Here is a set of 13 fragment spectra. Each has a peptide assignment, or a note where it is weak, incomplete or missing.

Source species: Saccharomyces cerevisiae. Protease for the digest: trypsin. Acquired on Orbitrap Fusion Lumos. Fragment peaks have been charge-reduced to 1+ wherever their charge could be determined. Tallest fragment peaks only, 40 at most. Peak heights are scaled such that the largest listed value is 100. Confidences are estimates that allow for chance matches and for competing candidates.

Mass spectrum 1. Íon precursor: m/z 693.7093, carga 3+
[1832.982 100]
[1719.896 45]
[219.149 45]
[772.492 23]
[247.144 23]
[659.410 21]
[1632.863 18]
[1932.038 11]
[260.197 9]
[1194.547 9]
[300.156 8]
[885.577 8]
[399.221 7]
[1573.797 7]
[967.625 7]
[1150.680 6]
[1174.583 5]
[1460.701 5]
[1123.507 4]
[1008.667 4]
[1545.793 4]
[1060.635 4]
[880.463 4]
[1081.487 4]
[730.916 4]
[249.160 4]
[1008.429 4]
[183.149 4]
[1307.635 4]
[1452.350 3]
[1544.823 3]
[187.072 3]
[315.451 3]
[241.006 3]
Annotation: -
Best hit: no peptide assigned

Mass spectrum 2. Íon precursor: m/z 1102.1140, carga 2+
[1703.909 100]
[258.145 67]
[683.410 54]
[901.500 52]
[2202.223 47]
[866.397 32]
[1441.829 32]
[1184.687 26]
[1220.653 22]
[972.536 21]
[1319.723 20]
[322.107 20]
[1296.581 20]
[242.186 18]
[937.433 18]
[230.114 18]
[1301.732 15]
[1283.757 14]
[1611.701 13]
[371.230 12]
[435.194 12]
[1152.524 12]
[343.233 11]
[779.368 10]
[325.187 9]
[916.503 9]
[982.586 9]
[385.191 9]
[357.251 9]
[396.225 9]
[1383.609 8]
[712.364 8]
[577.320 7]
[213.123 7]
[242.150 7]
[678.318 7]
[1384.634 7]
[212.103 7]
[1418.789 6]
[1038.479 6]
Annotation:
357.251: y_3 +PLK
683.410: y_6 +PQT
982.586: y_9 +SVL
1184.687: y_11 +TT
1283.757: y_12 +V
1441.829: y_14 +GT
242.150: b_2 +LQ
242.186: y_2-H2O
325.187: b_3-H2O
396.225: b_4-H2O
258.145: internal-SLG
371.230: internal-LGTV
Best hit: LQTAM(ox)SLGTVTTSVLPQTPLK selected as M+1
Match confidence: 0.90
Molecular formula: C96H168N24O32S
Theoretical neutral mass: 2201.1977 Da
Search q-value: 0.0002
Organism: Saccharomyces cerevisiae

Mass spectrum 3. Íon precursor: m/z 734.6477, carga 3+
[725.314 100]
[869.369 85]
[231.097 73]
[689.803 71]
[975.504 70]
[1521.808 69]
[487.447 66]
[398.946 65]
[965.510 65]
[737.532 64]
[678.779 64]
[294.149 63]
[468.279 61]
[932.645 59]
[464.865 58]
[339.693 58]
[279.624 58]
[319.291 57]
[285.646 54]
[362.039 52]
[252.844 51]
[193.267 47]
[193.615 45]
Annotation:
294.149: y_2 +M(ox)K
725.314: y_6
869.369: y_8 +GS
231.097: b_2 +TE
Best hit: TEDNNAATSNISNGSSTQDM(ox)K selected as M+1
Match confidence: 0.60
Lower-ranked matches: other (0.40)

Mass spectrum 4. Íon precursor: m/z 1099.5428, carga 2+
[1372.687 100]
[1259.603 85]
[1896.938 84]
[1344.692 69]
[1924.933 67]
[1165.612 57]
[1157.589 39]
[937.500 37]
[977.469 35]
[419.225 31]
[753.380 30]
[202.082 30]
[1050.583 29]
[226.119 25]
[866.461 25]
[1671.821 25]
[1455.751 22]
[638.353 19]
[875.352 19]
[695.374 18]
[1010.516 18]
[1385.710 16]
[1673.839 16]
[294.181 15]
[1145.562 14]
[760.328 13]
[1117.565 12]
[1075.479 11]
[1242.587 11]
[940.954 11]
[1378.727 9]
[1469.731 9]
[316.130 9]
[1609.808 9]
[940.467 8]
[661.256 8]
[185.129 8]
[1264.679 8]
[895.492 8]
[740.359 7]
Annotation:
419.225: y_4
695.374: y_6 +YI
895.492: y_8 +SI
1010.516: y_9 +D
1157.589: y_10 +F
1455.751: y_13 +ANI
1671.821: y_15 +SE
1896.938: y_17 +PQ
202.082: b_2 +SN
940.467: y_17-NH3^2+
Best hit: SNVPQSEANIFDSIYISANK selected as M+1
Match confidence: 0.90
Molecular formula: C96H149N25O34
Theoretical neutral mass: 2196.0699 Da
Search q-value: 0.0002
Organism: Saccharomyces cerevisiae

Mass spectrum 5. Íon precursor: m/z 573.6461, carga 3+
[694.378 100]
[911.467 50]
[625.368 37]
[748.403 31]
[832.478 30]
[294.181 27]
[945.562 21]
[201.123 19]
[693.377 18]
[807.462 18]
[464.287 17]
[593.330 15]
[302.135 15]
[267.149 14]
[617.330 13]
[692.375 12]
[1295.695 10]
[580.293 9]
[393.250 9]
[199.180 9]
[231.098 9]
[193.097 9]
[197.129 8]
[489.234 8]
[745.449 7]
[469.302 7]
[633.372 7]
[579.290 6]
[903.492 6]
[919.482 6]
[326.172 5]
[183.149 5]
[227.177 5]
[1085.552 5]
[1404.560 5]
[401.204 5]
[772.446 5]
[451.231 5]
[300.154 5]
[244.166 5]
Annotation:
294.181: y_2 +FK
393.250: y_3 +V
197.129: y_3^2+
464.287: y_4 +A
593.330: y_5 +E
694.378: y_6 +T
807.462: y_7 +I
1085.552: y_9 +DY
1295.695: y_11 +PL
633.372: b_5
748.403: b_6 +D
911.467: b_7 +Y
267.149: a_2
231.098: internal-TE
300.154: internal-EAV
302.135: internal-TEA
326.172: internal-PLD
401.204: internal-TEAV
489.234: internal-PLDY
Best hit: FFKPLDYITEAVFK selected as M+1
Match confidence: 0.99
Molecular formula: C86H124N16O21
Theoretical neutral mass: 1716.9127 Da
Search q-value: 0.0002
Organism: Saccharomyces cerevisiae

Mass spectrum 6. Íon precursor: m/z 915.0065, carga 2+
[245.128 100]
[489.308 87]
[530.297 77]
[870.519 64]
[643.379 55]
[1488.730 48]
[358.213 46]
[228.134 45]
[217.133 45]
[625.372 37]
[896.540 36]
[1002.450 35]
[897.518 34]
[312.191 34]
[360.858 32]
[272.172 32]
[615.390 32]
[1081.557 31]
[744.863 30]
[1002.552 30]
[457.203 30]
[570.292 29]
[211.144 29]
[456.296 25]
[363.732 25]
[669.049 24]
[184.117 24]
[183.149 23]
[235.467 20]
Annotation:
489.308: y_4
228.134: b_2 +NL
457.203: b_4 +DN
570.292: b_5 +I
1081.557: b_10-H2O
Best hit: NLDNIDSLTILQPFLL
Match confidence: 0.90
Molecular formula: C84H137N19O26
Theoretical neutral mass: 1827.9982 Da
Mass error: +0.1 ppm
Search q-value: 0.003
Organism: Saccharomyces cerevisiae
Peptide ends: one end was not made by the enzyme

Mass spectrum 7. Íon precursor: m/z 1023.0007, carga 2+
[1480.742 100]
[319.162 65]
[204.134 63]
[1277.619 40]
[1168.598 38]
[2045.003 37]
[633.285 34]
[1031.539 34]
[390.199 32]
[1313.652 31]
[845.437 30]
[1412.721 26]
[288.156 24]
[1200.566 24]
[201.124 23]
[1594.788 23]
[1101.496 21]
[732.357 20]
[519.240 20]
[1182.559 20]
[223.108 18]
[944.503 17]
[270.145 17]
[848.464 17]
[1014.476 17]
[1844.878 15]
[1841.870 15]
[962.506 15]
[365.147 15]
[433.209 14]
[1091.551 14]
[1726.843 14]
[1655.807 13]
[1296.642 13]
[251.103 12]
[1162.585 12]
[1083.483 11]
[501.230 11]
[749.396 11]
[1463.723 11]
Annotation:
204.134: y_2 +GK
319.162: y_3 +N(deam)
390.199: y_4 +A
519.240: y_5 +E
633.285: y_6 +N
732.357: y_7 +V
845.437: y_8 +L
944.503: y_9 +V
1031.539: y_10 +S
1168.598: y_11 +H
1480.742: y_14 +PSQ
1594.788: y_15 +N
1844.878: y_17 +SY
201.124: b_2 +SI
288.156: b_3 +S
1101.496: b_10
1200.566: b_11 +V
1313.652: b_12 +L
1412.721: b_13 +V
1655.807: b_15 +NE
1726.843: b_16 +A
1841.870: b_17 +N(deam)
501.230: y_5-H2O
1463.723: y_14-NH3
270.145: b_3-H2O
433.209: b_4-H2O
1083.483: b_10-H2O
1182.559: b_11-H2O
2045.003: precursor
223.108: internal-SY-CO
251.103: internal-SY
365.147: internal-SYN
Best hit: SISYNPSQHSVLVNEAN(deam)GK
Match confidence: 0.99
Molecular formula: C87H137N25O32
Theoretical neutral mass: 2043.9861 Da
Mass error: +0.3 ppm
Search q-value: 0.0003
Organism: Saccharomyces cerevisiae

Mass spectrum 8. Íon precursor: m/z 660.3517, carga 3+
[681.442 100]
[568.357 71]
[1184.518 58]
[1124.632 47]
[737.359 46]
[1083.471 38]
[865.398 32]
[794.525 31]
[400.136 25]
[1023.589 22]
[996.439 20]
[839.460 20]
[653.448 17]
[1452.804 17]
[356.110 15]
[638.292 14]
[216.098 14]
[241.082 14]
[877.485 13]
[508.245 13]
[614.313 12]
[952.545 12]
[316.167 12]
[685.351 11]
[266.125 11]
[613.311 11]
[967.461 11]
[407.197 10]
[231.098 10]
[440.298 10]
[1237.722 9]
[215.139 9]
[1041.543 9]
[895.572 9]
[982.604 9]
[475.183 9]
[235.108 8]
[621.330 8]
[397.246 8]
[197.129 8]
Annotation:
407.197: y_3 +MEK
508.245: y_4 +T
621.330: y_5 +L
865.398: y_7 +DE
996.439: y_8 +M
1083.471: y_9 +S
1184.518: y_10 +T
440.298: b_4
568.357: b_5 +Q
681.442: b_6 +L
794.525: b_7 +L
895.572: b_8 +T
982.604: b_9 +S
653.448: a_6
197.129: internal-LT-H2O
215.139: internal-LT
Best hit: RIVAQLLTSMDELTMEK selected as M+1
Match confidence: 0.99
Molecular formula: C84H148N22O28S2
Theoretical neutral mass: 1977.0275 Da
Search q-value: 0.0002
Organism: Saccharomyces cerevisiae

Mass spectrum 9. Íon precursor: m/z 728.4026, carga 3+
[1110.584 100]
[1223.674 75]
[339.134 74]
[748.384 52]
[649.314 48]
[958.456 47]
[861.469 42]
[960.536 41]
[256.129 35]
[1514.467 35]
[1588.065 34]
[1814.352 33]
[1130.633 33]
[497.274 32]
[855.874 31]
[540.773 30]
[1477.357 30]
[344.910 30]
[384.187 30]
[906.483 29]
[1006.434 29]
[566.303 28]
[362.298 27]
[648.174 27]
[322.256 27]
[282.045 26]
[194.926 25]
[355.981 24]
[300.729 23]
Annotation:
649.314: y_6
748.384: y_7 +V
861.469: y_8 +L
960.536: y_9 +V
1130.633: y_11 +GL
906.483: b_8
1110.584: b_10 +FG
1223.674: b_11 +L
Best hit: PLEPILDQFGLVLVSASEQK
Match confidence: 0.90
Molecular formula: C100H163N23O31
Theoretical neutral mass: 2182.1885 Da
Mass error: -1.2 ppm
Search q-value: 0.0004
Organism: Saccharomyces cerevisiae

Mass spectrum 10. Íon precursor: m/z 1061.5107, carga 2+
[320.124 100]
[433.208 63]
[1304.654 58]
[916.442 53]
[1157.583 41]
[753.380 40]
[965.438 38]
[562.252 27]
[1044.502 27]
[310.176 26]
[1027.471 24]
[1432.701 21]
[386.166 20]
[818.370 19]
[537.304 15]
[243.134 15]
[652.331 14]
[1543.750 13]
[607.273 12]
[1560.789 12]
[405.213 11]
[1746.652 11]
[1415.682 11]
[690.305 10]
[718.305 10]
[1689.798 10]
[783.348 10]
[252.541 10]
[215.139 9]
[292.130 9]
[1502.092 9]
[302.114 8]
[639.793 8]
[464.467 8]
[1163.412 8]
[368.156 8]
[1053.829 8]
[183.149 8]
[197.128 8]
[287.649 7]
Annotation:
310.176: y_2 +YK
537.304: y_4 +NL
652.331: y_5 +D
753.380: y_6 +T
916.442: y_7 +Y
1044.502: y_8 +Q
1157.583: y_9 +L
1304.654: y_10 +F
1432.701: y_11 +Q
320.124: b_2 +(fo)-QY
433.208: b_3 +L
562.252: b_4 +E
690.305: b_5 +Q
818.370: b_6 +Q
965.438: b_7 +F
1027.471: y_8-NH3
1415.682: y_11-NH3
1543.750: y_12-NH3
302.114: b_2-H2O
292.130: a_2
405.213: a_3
215.139: internal-LE-CO
243.134: internal-LE
368.156: internal-EQQ-H2O
386.166: internal-EQQ
Best hit: (fo)-QYLEQQFLQYTDNLYK
Match confidence: 0.90
Molecular formula: C98H140N22O31
Theoretical neutral mass: 2121.0055 Da
Mass error: +0.6 ppm
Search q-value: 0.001
Organism: Saccharomyces cerevisiae

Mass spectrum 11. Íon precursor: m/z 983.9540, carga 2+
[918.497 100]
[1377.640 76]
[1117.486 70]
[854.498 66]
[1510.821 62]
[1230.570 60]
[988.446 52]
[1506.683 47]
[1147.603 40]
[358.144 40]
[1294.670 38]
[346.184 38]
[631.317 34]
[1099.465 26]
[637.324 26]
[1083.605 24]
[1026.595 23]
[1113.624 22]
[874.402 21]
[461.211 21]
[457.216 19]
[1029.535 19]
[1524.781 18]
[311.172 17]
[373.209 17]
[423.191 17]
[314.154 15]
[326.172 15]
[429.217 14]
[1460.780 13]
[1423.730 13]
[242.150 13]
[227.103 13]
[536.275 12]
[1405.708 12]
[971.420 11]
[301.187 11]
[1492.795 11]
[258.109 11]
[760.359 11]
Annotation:
346.184: y_3 +NGR
461.211: y_4 +D
631.317: y_6 +GI
760.359: y_7 +E
874.402: y_8 +N
988.446: y_9 +N
1117.486: y_10 +E
1230.570: y_11 +L
1377.640: y_12 +F
1506.683: y_13 +E
971.420: y_9-NH3
314.154: b_3-H2O
242.150: internal-LQ
258.109: internal-QE
Best hit: MSLQEFLENNEGIDNGR selected as M+1
Match confidence: 0.99
Molecular formula: C81H128N24O31S
Theoretical neutral mass: 1964.8898 Da
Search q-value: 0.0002
Organism: Saccharomyces cerevisiae

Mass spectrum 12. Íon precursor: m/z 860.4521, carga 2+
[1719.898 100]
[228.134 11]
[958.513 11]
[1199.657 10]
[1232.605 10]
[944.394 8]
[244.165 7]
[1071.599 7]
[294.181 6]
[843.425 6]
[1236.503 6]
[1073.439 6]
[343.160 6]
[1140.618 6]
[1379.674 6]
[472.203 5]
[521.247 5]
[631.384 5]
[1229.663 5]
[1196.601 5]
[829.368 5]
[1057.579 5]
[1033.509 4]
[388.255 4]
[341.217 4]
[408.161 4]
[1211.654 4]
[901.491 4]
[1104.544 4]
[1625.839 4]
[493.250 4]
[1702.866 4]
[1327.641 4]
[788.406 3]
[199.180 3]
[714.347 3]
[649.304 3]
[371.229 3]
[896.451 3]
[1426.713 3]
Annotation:
294.181: y_2 +FK
896.451: y_8
1033.509: y_9 +H
1104.544: y_10 +A
1232.605: y_12 +GA
1379.674: y_13 +F
228.134: b_2 +IN
341.217: b_3 +L
1196.601: b_12
1327.641: b_13 +M
1426.713: b_14 +V
Best hit: INLFGAAHDSGIMVFK
Match confidence: 0.99
Molecular formula: C79H122N20O21S
Theoretical neutral mass: 1718.8814 Da
Mass error: +4.8 ppm
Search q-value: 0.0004
Organism: Saccharomyces cerevisiae
Peptide ends: one end was not made by the enzyme

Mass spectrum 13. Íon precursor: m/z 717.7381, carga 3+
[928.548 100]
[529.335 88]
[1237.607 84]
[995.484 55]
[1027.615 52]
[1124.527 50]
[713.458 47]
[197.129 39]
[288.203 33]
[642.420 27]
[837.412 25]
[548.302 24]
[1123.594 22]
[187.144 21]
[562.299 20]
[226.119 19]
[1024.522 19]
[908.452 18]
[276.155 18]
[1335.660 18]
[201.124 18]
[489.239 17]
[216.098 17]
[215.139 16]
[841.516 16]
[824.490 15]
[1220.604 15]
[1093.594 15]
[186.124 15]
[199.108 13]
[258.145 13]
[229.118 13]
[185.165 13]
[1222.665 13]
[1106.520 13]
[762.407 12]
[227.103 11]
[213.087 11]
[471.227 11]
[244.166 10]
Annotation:
529.335: y_5
642.420: y_6 +L
713.458: y_7 +A
841.516: y_8 +Q
928.548: y_9 +S
1027.615: y_10 +V
186.124: b_2 +GK
1024.522: b_9
1123.594: b_10 +V
562.299: b_10^2+
1222.665: b_11 +V
201.124: y_2-NH3
824.490: y_8-NH3
187.144: internal-TL-CO
197.129: internal-TL-H2O
199.108: internal-PT
213.087: internal-PD
215.139: internal-TL
216.098: internal-SQ
226.119: internal-PQ
Best hit: GKKPQPDWSVVSQALPTLAK selected as M+1
Match confidence: 0.90
Molecular formula: C98H160N26O28
Theoretical neutral mass: 2149.1895 Da
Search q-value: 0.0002
Organism: Saccharomyces cerevisiae